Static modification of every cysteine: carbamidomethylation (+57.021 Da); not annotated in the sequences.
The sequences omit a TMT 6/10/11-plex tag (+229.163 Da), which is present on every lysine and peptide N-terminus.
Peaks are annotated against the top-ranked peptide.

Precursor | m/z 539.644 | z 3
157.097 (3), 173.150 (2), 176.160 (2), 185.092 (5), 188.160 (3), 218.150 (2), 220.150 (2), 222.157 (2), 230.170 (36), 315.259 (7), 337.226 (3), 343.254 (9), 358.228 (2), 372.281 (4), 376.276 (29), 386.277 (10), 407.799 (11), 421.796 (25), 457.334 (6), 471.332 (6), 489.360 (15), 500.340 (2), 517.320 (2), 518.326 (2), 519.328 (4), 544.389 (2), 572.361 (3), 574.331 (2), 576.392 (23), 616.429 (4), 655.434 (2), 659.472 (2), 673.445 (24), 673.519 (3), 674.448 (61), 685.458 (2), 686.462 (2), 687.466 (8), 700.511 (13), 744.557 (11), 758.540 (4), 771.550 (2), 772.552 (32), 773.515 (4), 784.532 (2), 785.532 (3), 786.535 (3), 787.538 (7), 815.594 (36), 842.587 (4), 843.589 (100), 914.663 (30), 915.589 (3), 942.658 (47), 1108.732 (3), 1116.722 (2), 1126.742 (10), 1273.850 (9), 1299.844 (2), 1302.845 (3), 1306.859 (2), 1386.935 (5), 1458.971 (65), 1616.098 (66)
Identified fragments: 574.331: y5, 358.228: b1, 572.361: b3, 685.458: b4, 230.170: tag ion
Best hit: QLTLTQEALQSR
Chance of being right: 55%
Observed mass: 1615.910 Da

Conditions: The specimen is from Homo sapiens. Recorded for this sample: material: esophageal biopsy; multiplexed: Barrett's esophagus, paired adjacent normal and non-Barrett's control biopsies. Proteins were proteolysed with trypsin. Note that the instrument was Q Exactive HF-X. Peaks come from MaxQuant's processed lists, in which most multiply charged fragments are given as 1+.